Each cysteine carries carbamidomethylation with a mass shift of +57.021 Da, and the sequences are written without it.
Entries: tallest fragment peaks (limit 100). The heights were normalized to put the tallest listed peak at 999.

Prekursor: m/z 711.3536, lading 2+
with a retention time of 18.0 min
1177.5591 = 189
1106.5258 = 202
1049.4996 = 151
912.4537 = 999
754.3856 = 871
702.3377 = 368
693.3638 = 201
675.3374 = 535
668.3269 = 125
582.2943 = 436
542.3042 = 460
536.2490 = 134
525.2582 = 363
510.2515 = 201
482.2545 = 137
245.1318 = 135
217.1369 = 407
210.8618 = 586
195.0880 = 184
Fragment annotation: 912.4537 -> y9, 754.3856 -> y7, 542.3042 -> y5, 217.1369 -> a2, 702.3377 -> prec-18(2+), 525.2582 -> y10(2+), 1106.5258 -> y11, 510.2515 -> b5, 1177.5591 -> y12, 195.0880 -> GH internal, 1049.4996 -> y10, 482.2545 -> a5, 245.1318 -> b2, 668.3269 -> b7
Best hit: MIAGHGTPDQAPAR
Chance of being right: 0.90
Alternative assignments: none close
Calculated mass: 1420.6881 Da
Matched intensity: 72%
Protein match: Uroporphyrinogen decarboxylase (hemE, Q57AJ2)
Protein positions: 149-162
Protein's organism: Brucella abortus
Cleavage: one end was not made by the enzyme
Order not shown by the fragments: M1-I2, G6-T7, P8-D9, Q10-R14

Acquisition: organism=Brucella abortus. Recorded for this sample: strain: 104-M; material: cells. Protease used: trypsin. Recorded on Q Exactive.